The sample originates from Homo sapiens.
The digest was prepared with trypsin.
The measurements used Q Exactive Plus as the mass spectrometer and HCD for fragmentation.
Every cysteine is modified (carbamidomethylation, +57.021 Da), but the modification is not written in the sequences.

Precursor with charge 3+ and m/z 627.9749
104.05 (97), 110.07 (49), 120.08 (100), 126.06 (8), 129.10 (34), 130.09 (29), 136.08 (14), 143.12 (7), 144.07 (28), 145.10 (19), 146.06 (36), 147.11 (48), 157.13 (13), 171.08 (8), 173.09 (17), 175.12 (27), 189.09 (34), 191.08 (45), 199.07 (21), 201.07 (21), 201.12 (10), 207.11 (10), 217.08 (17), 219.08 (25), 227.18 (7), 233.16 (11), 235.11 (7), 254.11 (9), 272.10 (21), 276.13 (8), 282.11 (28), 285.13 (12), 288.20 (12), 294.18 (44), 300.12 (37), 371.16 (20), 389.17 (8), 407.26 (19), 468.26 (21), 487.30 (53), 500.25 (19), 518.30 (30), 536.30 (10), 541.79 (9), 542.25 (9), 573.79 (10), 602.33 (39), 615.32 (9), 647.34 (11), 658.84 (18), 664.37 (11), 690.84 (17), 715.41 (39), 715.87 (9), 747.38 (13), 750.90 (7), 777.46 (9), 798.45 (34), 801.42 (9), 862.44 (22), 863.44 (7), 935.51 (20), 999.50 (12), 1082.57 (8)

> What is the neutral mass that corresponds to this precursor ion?
First m/z − 1.00728, then × 3: 1880.903 Da.

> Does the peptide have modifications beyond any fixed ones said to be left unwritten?
Modified: yes (oxidation on M10 and deamidation on N12).

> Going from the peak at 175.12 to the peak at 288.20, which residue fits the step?
The separation is 113.08, consistent with leucine or isoleucine (L/I) at residue mass 113.08.

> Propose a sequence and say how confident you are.
1. DTTALSFFHM(+15.99)LN(+0.98)GAALR [99%]

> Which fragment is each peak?
104.05: imm. M | 110.07: imm. H | 120.08: imm. F | 145.10: internal TA-CO | 173.09: internal TA | 175.12: y1 | 189.09: a2 | 199.07: b2-H2O | 201.12: internal LS | 207.11: internal SF-CO | 217.08: b2 | 235.11: internal SF | 285.13: internal FH | 288.20: y2 | 300.12: b3-H2O | 371.16: b4-H2O | 468.26: y9-CH4SO++ | 487.30: y5 | 500.25: y9++ | 541.79: y10-CH4SO++ | 573.79: y10++ | 602.33: y6 | 658.84: y12-CH4SO++ | 690.84: y12++ | 715.41: y7 | 747.38: y13++ | 798.45: y8-CH4SO | 862.44: y8 | 935.51: y9-CH4SO | 999.50: y9

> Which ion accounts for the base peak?
Assignment for m/z 120.08: imm. F, i.e. the immonium ion of phenylalanine.